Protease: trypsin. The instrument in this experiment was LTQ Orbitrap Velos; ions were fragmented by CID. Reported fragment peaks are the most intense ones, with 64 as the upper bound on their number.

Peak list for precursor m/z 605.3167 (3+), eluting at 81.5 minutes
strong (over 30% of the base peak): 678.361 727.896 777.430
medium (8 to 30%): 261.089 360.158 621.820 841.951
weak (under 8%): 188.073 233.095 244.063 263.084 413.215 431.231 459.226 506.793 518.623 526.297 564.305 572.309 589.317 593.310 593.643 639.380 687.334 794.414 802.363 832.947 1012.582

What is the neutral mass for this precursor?
From (m/z − 1.00728) × 3 we get 1812.928 Da.

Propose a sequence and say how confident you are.
MEVVLDN(+0.98)PYILIHEK
Conf.: 0.99

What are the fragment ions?
y13^2 (777.430) | y12^2 (727.896) | y11^2 (678.361) | b2 (261.089) | y14^2 (841.951) | b3 (360.158) | y10^2 (621.820) | y8^2 (506.793) | a2 (233.095) | b4 (459.226) | y9^2 (564.305) | b5 (572.309) | a4 (431.231) | y5 (639.380) | y4 (526.297) | y8 (1012.582) | y3 (413.215) | y14-18^2 (832.947) | y13^3 (518.623) | b7 (802.363) | b6 (687.334)